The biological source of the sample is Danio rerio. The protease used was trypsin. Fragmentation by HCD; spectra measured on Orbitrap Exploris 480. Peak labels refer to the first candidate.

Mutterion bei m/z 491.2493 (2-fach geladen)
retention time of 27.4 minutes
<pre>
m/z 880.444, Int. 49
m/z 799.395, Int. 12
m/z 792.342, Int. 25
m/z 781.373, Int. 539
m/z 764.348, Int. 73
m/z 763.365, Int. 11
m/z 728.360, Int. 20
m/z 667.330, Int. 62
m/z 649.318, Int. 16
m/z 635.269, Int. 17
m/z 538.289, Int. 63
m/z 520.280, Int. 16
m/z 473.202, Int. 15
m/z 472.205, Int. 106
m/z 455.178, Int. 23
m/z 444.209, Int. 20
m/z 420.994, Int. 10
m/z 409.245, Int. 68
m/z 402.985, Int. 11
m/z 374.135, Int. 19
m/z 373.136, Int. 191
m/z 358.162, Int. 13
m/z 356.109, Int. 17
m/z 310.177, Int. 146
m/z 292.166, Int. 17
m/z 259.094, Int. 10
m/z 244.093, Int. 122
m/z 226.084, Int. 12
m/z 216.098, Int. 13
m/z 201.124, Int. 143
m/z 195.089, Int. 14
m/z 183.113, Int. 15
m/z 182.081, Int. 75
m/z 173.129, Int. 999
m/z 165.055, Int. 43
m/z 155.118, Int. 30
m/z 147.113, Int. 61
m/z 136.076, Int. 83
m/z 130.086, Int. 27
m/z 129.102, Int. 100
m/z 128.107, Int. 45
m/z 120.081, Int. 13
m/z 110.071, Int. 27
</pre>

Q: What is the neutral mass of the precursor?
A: Using (m/z − 1.00728) × 2, the mass is 980.484 Da.

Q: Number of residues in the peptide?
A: 8 residues in total.

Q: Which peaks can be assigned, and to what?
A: 147.113 [y1] | 310.177 [y2] | 409.245 [y3] | 538.289 [y4] | 667.330 [y5] | 781.373 [y6] | 880.444 [y7] | 201.124 [b2] | 444.209 [b4] | 129.102 [y1-H2O] | 130.086 [y1-NH3] | 292.166 [y2-H2O] | 520.280 [y4-H2O] | 649.318 [y5-H2O] | 763.365 [y6-H2O] | 764.348 [y6-NH3] | 183.113 [b2-H2O] | 173.129 [a2] | 216.098 [int(NE-CO)] | 226.084 [int(NE-H2O)] | 244.093 [int(NE)] | 259.094 [int(EE)] | 358.162 [int(EEV)] | 373.136 [int(NEE)] | 472.205 [int(VNEE)] | 136.076 [imm Y]

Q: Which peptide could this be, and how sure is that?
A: TVNEEVYK (99%)